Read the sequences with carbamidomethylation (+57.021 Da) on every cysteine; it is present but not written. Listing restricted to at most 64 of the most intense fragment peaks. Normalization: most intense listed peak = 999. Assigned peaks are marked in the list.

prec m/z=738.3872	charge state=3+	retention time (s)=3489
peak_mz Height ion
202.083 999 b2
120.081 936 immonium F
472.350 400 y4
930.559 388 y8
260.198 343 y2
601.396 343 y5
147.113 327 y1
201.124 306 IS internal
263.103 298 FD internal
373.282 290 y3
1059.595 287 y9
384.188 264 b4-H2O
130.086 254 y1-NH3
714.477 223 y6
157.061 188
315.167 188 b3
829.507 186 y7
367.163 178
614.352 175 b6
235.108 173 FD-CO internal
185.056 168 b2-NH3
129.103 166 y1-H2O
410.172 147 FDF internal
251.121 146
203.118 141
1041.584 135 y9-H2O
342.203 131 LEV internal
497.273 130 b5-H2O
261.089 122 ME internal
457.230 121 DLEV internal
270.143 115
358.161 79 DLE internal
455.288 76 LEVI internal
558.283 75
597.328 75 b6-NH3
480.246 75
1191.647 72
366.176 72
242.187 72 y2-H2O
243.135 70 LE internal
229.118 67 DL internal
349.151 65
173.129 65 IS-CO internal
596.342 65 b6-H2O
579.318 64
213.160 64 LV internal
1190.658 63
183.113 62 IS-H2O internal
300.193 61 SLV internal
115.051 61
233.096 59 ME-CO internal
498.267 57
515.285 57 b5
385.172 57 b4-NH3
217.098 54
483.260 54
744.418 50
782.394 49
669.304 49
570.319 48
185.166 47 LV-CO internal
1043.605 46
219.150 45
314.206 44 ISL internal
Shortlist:
#1 SNISLVFDFMETDLEVIIK: secure
Modifications: none; Molecular formula: C101H161N21O32S; Matched intensity: 83%; Cleavages seen: 13 of 18; Source protein: Cyclin-dependent kinase 7 (CDK7, P50613); Species: Homo sapiens

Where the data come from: Organism: Homo sapiens. Cleavage enzyme: trypsin. Precursors were fragmented using HCD.